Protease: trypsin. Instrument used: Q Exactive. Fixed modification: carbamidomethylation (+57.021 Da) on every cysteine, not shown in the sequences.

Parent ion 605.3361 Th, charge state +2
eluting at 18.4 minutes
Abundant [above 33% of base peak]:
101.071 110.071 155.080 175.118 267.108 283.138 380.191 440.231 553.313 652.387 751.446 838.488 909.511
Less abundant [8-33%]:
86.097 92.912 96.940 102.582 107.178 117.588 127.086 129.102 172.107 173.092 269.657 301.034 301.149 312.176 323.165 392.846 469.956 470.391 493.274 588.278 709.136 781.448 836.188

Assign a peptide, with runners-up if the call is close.
ATQASVVLQHR
ID confidence: 0.99

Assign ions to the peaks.
86.097 -> L/I immonium | 101.071 -> Q immonium | 110.071 -> H immonium | 155.080 -> b2-H2O+ | 173.092 -> b2+ | 175.118 -> y1+ | 283.138 -> b3-H2O+ | 301.149 -> b3+ | 312.176 -> y2+ | 440.231 -> y3+ | 553.313 -> y4+ | 652.387 -> y5+ | 751.446 -> y6+ | 838.488 -> y7+ | 909.511 -> y8+

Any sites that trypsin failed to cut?
Zero.

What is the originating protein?
histidine kinase (NITMOv2_0515, A0A0K2G7L0), residues 199 to 209.